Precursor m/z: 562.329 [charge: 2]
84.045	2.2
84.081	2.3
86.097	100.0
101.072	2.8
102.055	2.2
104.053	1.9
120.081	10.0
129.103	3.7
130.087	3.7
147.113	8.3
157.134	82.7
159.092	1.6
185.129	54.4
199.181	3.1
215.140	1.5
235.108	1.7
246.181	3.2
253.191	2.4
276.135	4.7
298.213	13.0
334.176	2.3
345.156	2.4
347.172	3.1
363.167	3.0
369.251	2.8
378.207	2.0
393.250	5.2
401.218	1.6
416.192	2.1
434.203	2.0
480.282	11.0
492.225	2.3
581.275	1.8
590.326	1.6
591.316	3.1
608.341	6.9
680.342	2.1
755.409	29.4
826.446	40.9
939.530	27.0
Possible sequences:
1. AIIAFQSFVK	99%
Formula: C55H86N12O13; Backbone bonds with an ion: 8 of 9; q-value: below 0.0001; From protein: Cell division coordinator CpoB (cpoB, A0A6L9JG67); Taxon: Photorhabdus laumondii; Stretches of unproven order: A1-I2
Peak identities: {"imm Q-NH3": 84.045, "imm K-NH3": 84.081, "imm L/I": 86.097, "imm Q": 101.072, "imm F": 120.081, "y1-H2O": 129.103, "y1-NH3": 130.087, "y1": 147.113, "a2": 157.134, "b2": 185.129, "internal-SF": 235.108, "y2": 246.181, "internal-FQ": 276.135, "b3": 298.213, "internal-SFV": 334.176, "internal-FQS-H2O": 345.156, "internal-AFQ": 347.172, "internal-FQS": 363.167, "b4": 369.251, "y6^2": 378.207, "y3": 393.250, "internal-AFQS": 434.203, "y4": 480.282, "y5-H2O": 590.326, "y5-NH3": 591.316, "y5": 608.341, "y6": 755.409, "y7": 826.446, "y8": 939.530}

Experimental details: The sample comes from Photorhabdus laumondii. Enzyme: trypsin. Instrument | Q Exactive.